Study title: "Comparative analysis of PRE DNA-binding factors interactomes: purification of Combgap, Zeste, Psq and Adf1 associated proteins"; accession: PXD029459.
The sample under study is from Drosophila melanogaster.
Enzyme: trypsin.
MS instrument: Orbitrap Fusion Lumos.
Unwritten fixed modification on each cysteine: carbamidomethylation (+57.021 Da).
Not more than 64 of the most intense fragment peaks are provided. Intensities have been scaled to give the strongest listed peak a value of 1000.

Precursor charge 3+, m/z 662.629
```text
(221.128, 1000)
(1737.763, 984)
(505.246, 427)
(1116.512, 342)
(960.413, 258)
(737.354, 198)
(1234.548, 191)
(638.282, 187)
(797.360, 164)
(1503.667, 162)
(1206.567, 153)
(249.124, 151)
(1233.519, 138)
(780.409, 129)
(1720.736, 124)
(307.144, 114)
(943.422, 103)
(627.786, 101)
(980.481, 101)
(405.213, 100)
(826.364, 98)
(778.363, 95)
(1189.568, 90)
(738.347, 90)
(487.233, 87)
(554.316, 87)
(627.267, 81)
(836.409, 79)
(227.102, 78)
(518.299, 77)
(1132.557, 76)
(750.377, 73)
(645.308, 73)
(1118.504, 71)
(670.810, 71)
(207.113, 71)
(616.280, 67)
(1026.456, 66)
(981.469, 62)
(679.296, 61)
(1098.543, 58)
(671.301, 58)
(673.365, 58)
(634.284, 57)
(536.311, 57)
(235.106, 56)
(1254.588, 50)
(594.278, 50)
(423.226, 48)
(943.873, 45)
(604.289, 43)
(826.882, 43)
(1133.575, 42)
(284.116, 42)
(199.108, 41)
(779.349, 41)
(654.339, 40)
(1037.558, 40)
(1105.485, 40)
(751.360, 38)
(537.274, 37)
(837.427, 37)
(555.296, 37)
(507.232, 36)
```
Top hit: TFSFYSHGVYYEPTCK, probability 99%
Modified residues: only the fixed ones
Theoretical neutral mass: 1984.8666 Da
Intensity explained: 55%
Bond coverage: 9 of 15
Source protein: 26-29kD-proteinase (CtsK1, Q9V3U6)
Organism: Drosophila melanogaster
Measured neutral mass: 1984.865 Da
Residues the ladder does not order: T1-F2, S3-F4, S6-H7, G8-V9, P13-T14, C15-K16
Peak annotations: 199.11 (internal PT); 207.11 (internal FS-CO); 221.13 (a2); 235.11 (internal FS); 249.12 (b2); 307.14 (y2); 487.23 (y4-H2O); 505.25 (y4); 616.28 (y5-H2O); 634.28 (y5); 670.81 (y11++); 779.35 (y6-H2O); 797.36 (y6); 960.41 (y7); 1026.46 (b9); 1116.51 (y9); 1503.67 (y12); 1720.74 (y14-NH3); 1737.76 (y14)
Likely also present: EPLTLPEPEGSVVTM[Oxidation]NEK, charge 3, m/z 662.66; its peaks: 227.10 (b2); 638.28 (y5); 737.35 (y6); 980.48 (y9); 1206.57 (y11)